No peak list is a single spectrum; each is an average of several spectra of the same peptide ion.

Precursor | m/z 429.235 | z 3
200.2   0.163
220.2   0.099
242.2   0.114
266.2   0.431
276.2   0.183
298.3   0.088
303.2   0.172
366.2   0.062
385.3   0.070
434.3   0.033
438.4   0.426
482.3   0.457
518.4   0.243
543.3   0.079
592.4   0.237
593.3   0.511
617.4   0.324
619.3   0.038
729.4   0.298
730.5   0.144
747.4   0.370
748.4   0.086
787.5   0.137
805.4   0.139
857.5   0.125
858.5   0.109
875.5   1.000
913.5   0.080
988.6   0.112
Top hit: LIALAGHQGYDK (prob. 0.90)
Molecular formula: C58H92N16O17
Calculated mass: 1284.6826 Da
Peak assignments: b3+ = 298.3, y8++ = 438.4, y4+ = 482.3, y5-H2O+ = 592.4, y5-NH3+ = 593.3, y6-H2O+ = 729.4, y6-H2O+ iso1 = 730.5, y6+ = 747.4, y6+ iso1 = 748.4, b8-NH3+ or y7-NH3+ = 787.5, y8-H2O+ = 857.5, y8+ = 875.5, y9+ = 988.6

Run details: The biological material was derived from Zea mays. Peptides were fragmented with HCD. MS2 resolution: low (0.5 m/z tolerance).